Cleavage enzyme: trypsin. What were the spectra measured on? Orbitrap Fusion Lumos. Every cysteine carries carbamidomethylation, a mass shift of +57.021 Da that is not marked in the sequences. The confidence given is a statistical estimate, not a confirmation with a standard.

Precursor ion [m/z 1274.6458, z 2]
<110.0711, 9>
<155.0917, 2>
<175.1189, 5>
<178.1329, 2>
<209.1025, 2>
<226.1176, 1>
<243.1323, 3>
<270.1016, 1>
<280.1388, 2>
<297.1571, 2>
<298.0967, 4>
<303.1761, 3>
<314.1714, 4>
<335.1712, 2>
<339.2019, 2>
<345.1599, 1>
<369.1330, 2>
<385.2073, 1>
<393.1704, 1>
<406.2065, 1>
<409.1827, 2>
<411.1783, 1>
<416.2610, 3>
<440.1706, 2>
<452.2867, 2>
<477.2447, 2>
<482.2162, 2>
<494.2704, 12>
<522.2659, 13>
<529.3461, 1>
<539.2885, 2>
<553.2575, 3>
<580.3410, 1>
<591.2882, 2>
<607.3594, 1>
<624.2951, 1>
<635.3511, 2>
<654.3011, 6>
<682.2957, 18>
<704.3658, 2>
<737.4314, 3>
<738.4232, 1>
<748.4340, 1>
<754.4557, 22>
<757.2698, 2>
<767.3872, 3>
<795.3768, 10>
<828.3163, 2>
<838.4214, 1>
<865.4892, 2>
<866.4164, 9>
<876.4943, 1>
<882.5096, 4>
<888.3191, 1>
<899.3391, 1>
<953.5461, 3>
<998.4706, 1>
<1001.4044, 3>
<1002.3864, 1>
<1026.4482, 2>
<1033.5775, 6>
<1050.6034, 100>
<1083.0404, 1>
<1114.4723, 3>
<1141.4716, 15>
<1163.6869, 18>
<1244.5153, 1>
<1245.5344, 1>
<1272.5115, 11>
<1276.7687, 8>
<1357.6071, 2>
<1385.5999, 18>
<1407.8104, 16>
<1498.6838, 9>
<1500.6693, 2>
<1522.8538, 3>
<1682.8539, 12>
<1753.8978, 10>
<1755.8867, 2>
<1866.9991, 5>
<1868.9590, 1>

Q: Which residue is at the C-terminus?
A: Arginine, symbol R.

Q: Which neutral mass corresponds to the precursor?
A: 2547.277 Da; that is (m/z − 1.00728) times 2.

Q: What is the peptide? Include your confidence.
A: IEAAHCLACDMLIPAQPQLLQR 99%

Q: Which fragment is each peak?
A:
110.0711	immonium H
175.1189	y1+
209.1025	internal-AH
226.1176	internal-QP
243.1323	b2+
270.1016	internal-HC-CO
280.1388	internal-AAH
297.1571	internal-PAQ
298.0967	internal-HC
303.1761	y2+
314.1714	b3+
339.2019	internal-PQL
345.1599	internal-CLA
369.1330	internal-AHC
385.2073	b4+
409.1827	internal-EAAH
411.1783	internal-HCL
416.2610	y3+
440.1706	internal-AAHC
452.2867	internal-PQLL
482.2162	internal-AHCL
494.2704	a5+
522.2659	b5+
529.3461	y4+
580.3410	internal-PQLLQ
635.3511	internal-PAQPQL
654.3011	a6+
682.2957	b6+
737.4314	y6-NH3+
754.4557	y6+
767.3872	a7+
795.3768	b7+
838.4214	a8+
865.4892	y7-NH3+
866.4164	b8+
882.5096	y7+
953.5461	y8+
1026.4482	b9+
1033.5775	y9-NH3+
1050.6034	y9+
1141.4716	b10+
1163.6869	y10+
1244.5153	a11+
1272.5115	b11+
1276.7687	y11+
1357.6071	a12+
1385.5999	b12+
1407.8104	y12+
1498.6838	b13+
1522.8538	y13+
1682.8539	y14+
1753.8978	y15+
1866.9991	y16+

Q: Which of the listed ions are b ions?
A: b2, b3, b4, b5, b6, b7, b8, b9, b10, b11, b12 and b13.

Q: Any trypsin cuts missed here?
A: None.